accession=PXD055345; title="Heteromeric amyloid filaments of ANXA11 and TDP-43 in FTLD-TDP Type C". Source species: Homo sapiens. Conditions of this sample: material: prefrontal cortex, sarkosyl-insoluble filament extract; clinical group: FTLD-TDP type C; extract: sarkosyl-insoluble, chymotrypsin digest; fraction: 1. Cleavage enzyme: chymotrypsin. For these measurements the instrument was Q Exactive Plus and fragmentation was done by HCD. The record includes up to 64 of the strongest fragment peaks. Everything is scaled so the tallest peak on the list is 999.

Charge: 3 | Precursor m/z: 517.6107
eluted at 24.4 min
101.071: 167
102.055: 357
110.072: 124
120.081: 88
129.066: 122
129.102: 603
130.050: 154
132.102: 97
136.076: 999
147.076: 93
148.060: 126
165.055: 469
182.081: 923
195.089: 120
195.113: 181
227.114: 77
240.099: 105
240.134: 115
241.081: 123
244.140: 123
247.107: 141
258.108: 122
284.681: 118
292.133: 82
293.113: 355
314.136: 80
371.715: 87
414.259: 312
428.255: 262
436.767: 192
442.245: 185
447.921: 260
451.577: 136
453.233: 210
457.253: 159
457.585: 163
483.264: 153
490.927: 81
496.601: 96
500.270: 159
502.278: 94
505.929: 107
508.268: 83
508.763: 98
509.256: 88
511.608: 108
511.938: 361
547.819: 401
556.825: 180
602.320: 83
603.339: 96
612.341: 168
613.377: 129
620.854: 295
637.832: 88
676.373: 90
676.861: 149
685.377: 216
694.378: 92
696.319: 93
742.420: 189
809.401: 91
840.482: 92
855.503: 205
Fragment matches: 101.071 = Q immonium; 102.055 = E immonium; 136.076 = Y immonium; 182.081 = y1+; 227.114 = b2-NH3+; 240.099 = QE-H2O internal; 244.140 = b2+; 258.108 = QE internal; 293.113 = y2-H2O+; 371.715 = b6++; 428.255 = b7++; 500.270 = EIKE internal; 511.608 = precursor-H2O+++; 511.938 = precursor-NH3+++; 547.819 = b9-H2O++; 556.825 = b9++; 612.341 = b10-NH3++; 613.377 = b5+; 620.854 = b10++; 676.373 = b11-H2O++; 676.861 = b11-NH3++; 685.377 = b11++; 696.319 = y5+; 742.420 = b6+; 809.401 = y6+; 855.503 = b7+
Likeliest peptide: SRKLQEIKEQEY (confidence 99%)
Modified residues: none
Elemental formula: C67H111N19O23
Monoisotopic mass: 1549.8100 Da
Error: +0.2 ppm
Explained intensity: 53%
Bonds covered: 7 of 11
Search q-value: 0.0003
Species: Homo sapiens
Precursor neutral mass: 1549.810 Da
Peptide ends: one end was not made by the enzyme